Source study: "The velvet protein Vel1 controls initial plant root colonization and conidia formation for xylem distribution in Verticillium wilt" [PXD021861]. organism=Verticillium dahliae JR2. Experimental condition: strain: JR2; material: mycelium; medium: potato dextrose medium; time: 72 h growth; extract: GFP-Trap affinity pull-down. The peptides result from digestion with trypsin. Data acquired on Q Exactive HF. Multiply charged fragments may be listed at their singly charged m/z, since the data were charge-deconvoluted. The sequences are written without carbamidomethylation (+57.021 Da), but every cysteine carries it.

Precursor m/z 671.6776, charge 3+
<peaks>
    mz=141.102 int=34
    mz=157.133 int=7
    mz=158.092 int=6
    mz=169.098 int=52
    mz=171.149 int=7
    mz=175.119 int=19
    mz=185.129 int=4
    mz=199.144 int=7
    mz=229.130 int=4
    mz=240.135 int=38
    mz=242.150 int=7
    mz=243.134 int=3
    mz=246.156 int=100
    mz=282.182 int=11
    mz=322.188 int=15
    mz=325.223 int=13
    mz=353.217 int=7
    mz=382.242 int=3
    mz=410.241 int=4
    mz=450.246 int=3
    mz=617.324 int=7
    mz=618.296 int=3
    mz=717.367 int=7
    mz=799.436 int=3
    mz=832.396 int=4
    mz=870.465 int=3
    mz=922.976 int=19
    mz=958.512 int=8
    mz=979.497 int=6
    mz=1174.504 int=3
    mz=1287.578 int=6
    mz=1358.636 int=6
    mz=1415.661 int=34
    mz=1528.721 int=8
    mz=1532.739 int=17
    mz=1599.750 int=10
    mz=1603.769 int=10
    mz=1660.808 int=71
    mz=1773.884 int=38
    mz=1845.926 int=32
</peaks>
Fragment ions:
175.119,y1
246.156,y2
618.296,y5
717.367,y6
832.396,y7
1532.739,y13
1603.769,y14
1660.808,y15
1773.884,y16
922.976,y17^2
169.098,b2
240.135,b3
353.217,b4
410.241,b5
158.092,y1-NH3
229.130,y2-NH3
141.102,a2
325.223,a4
382.242,a5
157.133,internal-AL-CO
185.129,internal-AL
242.150,internal-ALG
282.182,internal-PAL
Possible identities:
- APALGALTSENRDVWADAR (confidence 0.99)
Mass error: +1.7 ppm; Explained intensity: 75%; Neutral mass: 2012.011 Da; Residues the ladder does not order: A1-P2, L7-R12, W15-D17